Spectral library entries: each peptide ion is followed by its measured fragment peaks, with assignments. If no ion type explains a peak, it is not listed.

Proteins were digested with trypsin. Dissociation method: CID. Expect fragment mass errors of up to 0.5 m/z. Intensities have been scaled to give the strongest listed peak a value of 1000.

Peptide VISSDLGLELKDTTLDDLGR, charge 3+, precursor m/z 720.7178
```text
mass:575.32, RelativeIntensity:32, id:y(5)
mass:576.42, RelativeIntensity:14, id:y(5) M+1
mass:623.96, RelativeIntensity:29, id:y(11) 2+
mass:686.59, RelativeIntensity:50, id:b(13) 2+
mass:688.55, RelativeIntensity:119, id:y(6) or y(12) 2+
mass:773.80, RelativeIntensity:100, id:y(14) 2+
mass:789.54, RelativeIntensity:37, id:y(7)
mass:931.31, RelativeIntensity:68, id:y(17) 2+
mass:974.80, RelativeIntensity:1000, id:y(18) 2+
```
P(correct): 98%

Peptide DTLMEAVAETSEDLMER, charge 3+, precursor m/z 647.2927
```text
mass:304.15, RelativeIntensity:271, id:y(2)
mass:435.24, RelativeIntensity:439, id:y(3)
mass:490.84, RelativeIntensity:143, id:y(8) 2+
mass:531.36, RelativeIntensity:163, id:b(10) 2+ or y(4)-NH3
mass:548.32, RelativeIntensity:185, id:y(4)
mass:555.46, RelativeIntensity:182, id:y(9) 2+
mass:574.96, RelativeIntensity:252, id:b(11) 2+
mass:590.82, RelativeIntensity:1000, id:y(10) 2+
mass:639.38, RelativeIntensity:64, id:b(12) 2+
mass:663.48, RelativeIntensity:465, id:y(5)
mass:664.48, RelativeIntensity:83, id:y(5) M+1
mass:675.86, RelativeIntensity:152, id:y(12) 2+
mass:753.44, RelativeIntensity:758, id:b(14) 2+
mass:760.28, RelativeIntensity:840, id:b(7)
mass:761.29, RelativeIntensity:132, id:b(7) M+1
mass:774.46, RelativeIntensity:65, id:y(6)-H2O
mass:792.46, RelativeIntensity:219, id:y(6)
mass:793.45, RelativeIntensity:124, id:y(6) M+1
mass:806.23, RelativeIntensity:286, id:y(14) 2+
mass:818.82, RelativeIntensity:182, id:b(15) 2+
mass:862.52, RelativeIntensity:354, id:y(15) 2+
mass:879.37, RelativeIntensity:127, id:y(7)
mass:880.54, RelativeIntensity:72, id:y(7) M+1
mass:883.71, RelativeIntensity:215, id:b(16) 2+
mass:980.43, RelativeIntensity:71, id:y(8)
```
P(correct): 99%

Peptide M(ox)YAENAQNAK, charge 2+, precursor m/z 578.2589
```text
mass:218.24, RelativeIntensity:52, id:y(2)
mass:283.15, RelativeIntensity:338, id:a(2)
mass:311.18, RelativeIntensity:306, id:b(2)
mass:332.25, RelativeIntensity:204, id:y(3)
mass:364.21, RelativeIntensity:20, id:b(3)-H2O
mass:382.25, RelativeIntensity:372, id:b(3)
mass:383.31, RelativeIntensity:70, id:b(3) M+1
mass:443.35, RelativeIntensity:37, id:y(4)-NH3
mass:460.29, RelativeIntensity:164, id:y(4)
mass:511.26, RelativeIntensity:193, id:b(4)
mass:512.43, RelativeIntensity:38, id:b(4) M+1
mass:531.45, RelativeIntensity:247, id:y(5)
mass:532.49, RelativeIntensity:72, id:y(5) M+1
mass:569.57, RelativeIntensity:1000, id:prec-H2O 2+
mass:625.33, RelativeIntensity:80, id:b(5)
mass:626.26, RelativeIntensity:19, id:b(5) M+1
mass:645.37, RelativeIntensity:424, id:y(6)
mass:646.46, RelativeIntensity:111, id:y(6) M+1
mass:679.39, RelativeIntensity:123, id:b(6)-NH3
mass:680.57, RelativeIntensity:44, id:b(6)-NH3 M+1
mass:696.38, RelativeIntensity:96, id:b(6)
mass:756.51, RelativeIntensity:55, id:y(7)-H2O
mass:757.50, RelativeIntensity:60, id:y(7)-NH3
mass:774.45, RelativeIntensity:660, id:y(7)
mass:775.53, RelativeIntensity:211, id:y(7) M+1
mass:807.47, RelativeIntensity:61, id:b(7)-NH3
mass:824.45, RelativeIntensity:59, id:b(7)
mass:845.40, RelativeIntensity:827, id:y(8)
mass:846.54, RelativeIntensity:284, id:y(8) M+1
mass:938.46, RelativeIntensity:57, id:b(8)
mass:939.37, RelativeIntensity:17, id:b(8) M+1
mass:1008.60, RelativeIntensity:37, id:y(9)
mass:1009.59, RelativeIntensity:60, id:b(9)
mass:1010.67, RelativeIntensity:22, id:b(9) M+1
```
P(correct): 99%